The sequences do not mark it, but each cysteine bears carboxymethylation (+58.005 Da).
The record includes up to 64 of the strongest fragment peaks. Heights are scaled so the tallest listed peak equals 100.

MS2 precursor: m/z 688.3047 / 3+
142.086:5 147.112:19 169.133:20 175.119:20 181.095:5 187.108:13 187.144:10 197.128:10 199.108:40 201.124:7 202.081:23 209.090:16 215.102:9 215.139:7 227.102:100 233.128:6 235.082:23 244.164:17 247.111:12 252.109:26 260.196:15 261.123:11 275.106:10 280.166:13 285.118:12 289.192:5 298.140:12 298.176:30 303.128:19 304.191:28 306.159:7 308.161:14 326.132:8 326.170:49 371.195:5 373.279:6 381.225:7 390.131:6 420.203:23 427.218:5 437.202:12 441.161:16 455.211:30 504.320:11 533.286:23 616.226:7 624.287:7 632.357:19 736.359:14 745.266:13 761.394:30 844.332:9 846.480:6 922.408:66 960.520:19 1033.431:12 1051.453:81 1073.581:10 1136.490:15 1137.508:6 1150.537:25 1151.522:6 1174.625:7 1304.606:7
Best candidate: [-17.0265]-QDVDLCLVSSCEYKHPK
ID confidence: highly likely, 90%
Lower-ranked matches: none
Theoretical neutral mass: 2061.9023 Da; Mass error: -4.9 ppm; Matched intensity: 8%; Bond coverage: 6 of 16; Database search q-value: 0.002; Source protein: Microtubule associated protein 1B (MAP1B, F6RH40); Location: 1949-1965; Neutral mass: 2061.892 Da; Order not shown by the fragments: Q1-V3, L5-V8, S9-K14
Ions assigned: y1 = 147.112, y2 = 244.164, a3 = 298.140, b3 = 326.132, y3 = 381.225, b4 = 441.161, y9 = 1136.490

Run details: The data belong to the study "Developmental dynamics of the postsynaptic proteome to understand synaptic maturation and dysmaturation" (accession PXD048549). Species in the dataset: Callithrix jacchus and Mus musculus. Postsynaptic density purified by differential and sucrose gradient centrifugation; reduction, carboxymethylation, desalting, trypsin digestion; nano-LC C18 250 min gradient on Q Exactive HF-X, positive mode, top-10 data-dependent acquisition, label-free quantification. Digestion protease: trypsin. Data were collected with HCD fragmentation on Q Exactive HF-X.